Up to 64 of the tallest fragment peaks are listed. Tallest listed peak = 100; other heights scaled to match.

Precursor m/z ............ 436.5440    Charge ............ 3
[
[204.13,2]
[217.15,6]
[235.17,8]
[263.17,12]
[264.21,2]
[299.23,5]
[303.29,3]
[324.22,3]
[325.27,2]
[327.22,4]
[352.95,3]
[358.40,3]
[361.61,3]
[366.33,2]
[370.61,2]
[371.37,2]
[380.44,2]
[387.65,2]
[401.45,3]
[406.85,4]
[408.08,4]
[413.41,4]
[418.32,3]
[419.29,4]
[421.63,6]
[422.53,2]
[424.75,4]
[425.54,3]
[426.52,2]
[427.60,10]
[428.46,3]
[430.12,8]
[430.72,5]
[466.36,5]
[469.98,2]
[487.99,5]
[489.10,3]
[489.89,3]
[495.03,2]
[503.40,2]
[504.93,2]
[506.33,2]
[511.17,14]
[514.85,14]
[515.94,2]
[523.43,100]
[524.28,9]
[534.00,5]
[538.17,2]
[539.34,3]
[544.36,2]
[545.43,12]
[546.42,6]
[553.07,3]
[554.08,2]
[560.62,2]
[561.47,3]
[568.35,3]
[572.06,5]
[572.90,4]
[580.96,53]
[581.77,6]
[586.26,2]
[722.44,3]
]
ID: FDWHQQYVGK
Certainty: 99%
PTMs: none; Chemical formula: C62H82N16O16; Monoisotopic mass: 1306.6095 Da; Error: +0.5 ppm; Cleavages seen: 6 of 9; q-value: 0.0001; Precursor neutral mass: 1306.610 Da; Order not fixed by the main ion series: W3-H4, G9-K10
Peak labels: y2 = 204.13, b2 = 263.17, y3 = 303.29, y4 = 466.36, y8++ = 523.43, y9++ = 580.96, y6 = 722.44

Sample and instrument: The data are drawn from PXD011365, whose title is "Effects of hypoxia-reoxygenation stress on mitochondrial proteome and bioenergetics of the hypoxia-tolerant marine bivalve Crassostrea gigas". Biological source: Magallana gigas. Sample conditions: material: gill mitochondria; extract: phosphoprotein-enriched mitochondrial proteins. Cleavage enzyme: trypsin. MS2 resolution: low (0.5 m/z tolerance).